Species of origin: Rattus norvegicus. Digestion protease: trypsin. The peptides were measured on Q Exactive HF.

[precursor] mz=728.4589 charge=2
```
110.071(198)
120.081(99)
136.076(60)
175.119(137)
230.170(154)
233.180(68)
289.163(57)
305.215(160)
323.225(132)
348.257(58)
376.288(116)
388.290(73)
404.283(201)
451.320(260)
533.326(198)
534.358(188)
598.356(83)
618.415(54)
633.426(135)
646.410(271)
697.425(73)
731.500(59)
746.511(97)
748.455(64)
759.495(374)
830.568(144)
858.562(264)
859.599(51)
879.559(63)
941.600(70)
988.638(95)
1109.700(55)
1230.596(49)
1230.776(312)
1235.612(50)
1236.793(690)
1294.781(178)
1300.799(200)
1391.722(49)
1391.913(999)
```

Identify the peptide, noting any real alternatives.
[+304.2071]-VELLVM[+15.9949]K[+304.2071]
Probability: 0.99
Close rivals: none

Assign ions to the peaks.
451.320 → y1
598.356 → y2
697.425 → y3
404.283 → b1
533.326 → b2
646.410 → b3
759.495 → b4
858.562 → b5
534.358 → y2-CH4SO
633.426 → y3-CH4SO
746.511 → y4-CH4SO
859.599 → y5-CH4SO
988.638 → y6-CH4SO
941.600 → b6-CH4SO
376.288 → a1
618.415 → a3
731.500 → a4
830.568 → a5
305.215 → whole tag

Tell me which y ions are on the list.
y1, y2 and y3.

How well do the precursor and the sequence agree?
The mass error is +0.3 ppm, as the calculated m/z is 728.4587.